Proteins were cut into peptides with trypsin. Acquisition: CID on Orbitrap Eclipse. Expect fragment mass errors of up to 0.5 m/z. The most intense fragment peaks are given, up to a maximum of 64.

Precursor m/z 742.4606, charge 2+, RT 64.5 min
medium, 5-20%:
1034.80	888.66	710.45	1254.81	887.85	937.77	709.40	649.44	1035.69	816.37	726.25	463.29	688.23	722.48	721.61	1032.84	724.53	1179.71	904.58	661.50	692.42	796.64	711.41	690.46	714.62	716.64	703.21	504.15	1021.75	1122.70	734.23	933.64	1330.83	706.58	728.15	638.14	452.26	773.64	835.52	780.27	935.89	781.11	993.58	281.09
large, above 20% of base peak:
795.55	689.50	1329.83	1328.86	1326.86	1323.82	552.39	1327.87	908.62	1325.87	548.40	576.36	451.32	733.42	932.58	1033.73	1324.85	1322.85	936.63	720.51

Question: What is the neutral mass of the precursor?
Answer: 1482.907 Da, found by subtracting 1.00728 from the m/z and multiplying the difference by 2.

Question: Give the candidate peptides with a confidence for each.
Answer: [+304.2071]-GTLIGWTK[+304.2071], probability 0.99

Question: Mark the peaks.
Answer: 451.32 (y1), 552.39 (y2), 795.55 (y4), 908.62 (y5), 1021.75 (y6), 1122.70 (y7), 463.29 (b2), 576.36 (b3), 689.50 (b4), 932.58 (b6), 1033.73 (b7), 720.51 (y3-H2O), 548.40 (a3), 661.50 (a4), 904.58 (a6), 733.42 (p-H2O++), 452.26 (y1 M+1), 690.46 (b4 M+1), 721.61 (y3-H2O M+1), 796.64 (y4 M+1), 933.64 (b6 M+1), 1034.80 (b7 M+1)

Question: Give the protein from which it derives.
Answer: Hexokinase HKDC1 (HKDC1, Q2TB90), residues 613 to 620.

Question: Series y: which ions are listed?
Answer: y1, y2, y4, y5, y6 and y7.

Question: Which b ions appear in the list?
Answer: b2, b3, b4, b6 and b7.